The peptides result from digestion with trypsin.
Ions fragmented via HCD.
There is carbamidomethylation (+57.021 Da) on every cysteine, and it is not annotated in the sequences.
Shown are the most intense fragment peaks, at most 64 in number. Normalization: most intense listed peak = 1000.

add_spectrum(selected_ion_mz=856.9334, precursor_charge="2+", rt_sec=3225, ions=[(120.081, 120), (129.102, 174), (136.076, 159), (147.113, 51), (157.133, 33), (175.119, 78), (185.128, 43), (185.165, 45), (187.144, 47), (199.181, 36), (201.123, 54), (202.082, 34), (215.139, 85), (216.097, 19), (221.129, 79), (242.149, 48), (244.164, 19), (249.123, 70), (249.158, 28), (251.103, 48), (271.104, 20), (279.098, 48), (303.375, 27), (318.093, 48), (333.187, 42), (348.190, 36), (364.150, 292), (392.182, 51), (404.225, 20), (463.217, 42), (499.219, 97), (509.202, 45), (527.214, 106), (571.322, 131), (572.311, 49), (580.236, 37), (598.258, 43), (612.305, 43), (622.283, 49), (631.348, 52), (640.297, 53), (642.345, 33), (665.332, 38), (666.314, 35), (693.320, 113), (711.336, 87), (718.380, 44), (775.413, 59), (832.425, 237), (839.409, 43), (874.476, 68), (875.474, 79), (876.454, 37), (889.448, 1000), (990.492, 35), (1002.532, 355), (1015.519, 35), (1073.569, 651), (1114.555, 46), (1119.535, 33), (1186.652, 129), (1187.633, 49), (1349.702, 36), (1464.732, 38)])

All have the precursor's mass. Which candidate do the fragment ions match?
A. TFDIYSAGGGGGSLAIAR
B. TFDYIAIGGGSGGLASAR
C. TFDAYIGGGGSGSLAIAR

Which one? B, TFDYIAIGGGSGGLASAR. b and y ions with a match: 7 for A, 16 for B and 8 for C.

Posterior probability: 99%
Ions assigned: 120.08 -> F immonium; 136.08 -> Y immonium; 157.13 -> internal IA-CO; 175.12 -> y1; 185.13 -> internal IA; 202.08 -> internal GGS; 221.13 -> a2; 242.15 -> internal AIG; 249.12 -> b2; 251.10 -> internal DY-CO; 279.10 -> internal DY; 333.19 -> y3; 348.19 -> internal YIA; 364.15 -> b3; 392.18 -> internal DYI; 404.23 -> y4; 463.22 -> internal DYIA; 499.22 -> a4; 509.20 -> b4-H2O; 527.21 -> b4; 612.31 -> a5; 622.28 -> b5-H2O; 631.35 -> y7; 640.30 -> b5; 693.32 -> b6-H2O; 711.34 -> b6; 718.38 -> y8; 832.43 -> y10; 889.45 -> y11; 1002.53 -> y12; 1073.57 -> y13; 1186.65 -> y14; 1464.73 -> y16